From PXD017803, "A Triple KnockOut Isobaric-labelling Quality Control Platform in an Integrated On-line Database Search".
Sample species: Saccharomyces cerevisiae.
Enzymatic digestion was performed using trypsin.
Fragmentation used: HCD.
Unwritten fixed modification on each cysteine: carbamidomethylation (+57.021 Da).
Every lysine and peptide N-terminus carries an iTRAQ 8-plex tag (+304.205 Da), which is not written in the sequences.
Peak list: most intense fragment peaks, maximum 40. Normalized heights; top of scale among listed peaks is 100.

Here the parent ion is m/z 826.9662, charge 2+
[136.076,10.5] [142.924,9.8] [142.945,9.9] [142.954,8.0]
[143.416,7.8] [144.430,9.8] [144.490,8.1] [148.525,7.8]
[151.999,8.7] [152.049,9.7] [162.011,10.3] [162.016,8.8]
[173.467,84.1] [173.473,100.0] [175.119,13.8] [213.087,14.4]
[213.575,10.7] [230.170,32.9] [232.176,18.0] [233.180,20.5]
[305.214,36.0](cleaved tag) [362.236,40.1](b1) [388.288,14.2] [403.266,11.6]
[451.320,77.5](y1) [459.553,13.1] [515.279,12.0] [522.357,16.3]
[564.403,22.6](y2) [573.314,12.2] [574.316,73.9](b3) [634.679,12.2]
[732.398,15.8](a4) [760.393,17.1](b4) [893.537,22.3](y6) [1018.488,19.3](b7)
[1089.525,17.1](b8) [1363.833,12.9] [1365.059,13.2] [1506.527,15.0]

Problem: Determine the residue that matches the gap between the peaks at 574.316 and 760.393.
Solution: Delta = 186.077; match: tryptophan (W) (residue mass 186.079).

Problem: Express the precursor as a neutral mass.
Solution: Neutral mass: 1651.918 Da; formula: (m/z − 1.00728) × 2.

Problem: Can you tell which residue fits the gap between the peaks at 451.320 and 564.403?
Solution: The distance between the peaks is 113.083, which fits the residue mass of leucine or isoleucine (L/I), 113.084.

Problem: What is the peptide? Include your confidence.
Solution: GPDWSGNAIK
ID confidence: 99%
Runners-up: -

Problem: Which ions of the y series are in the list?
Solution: y1, y2 and y6.

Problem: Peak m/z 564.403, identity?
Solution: m/z 564.403 is labelled y2, which refers to the last 2 residues (IK), charge 1+.

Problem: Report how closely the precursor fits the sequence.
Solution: Referenced to the computed m/z of 826.9644, the error is +2.1 ppm.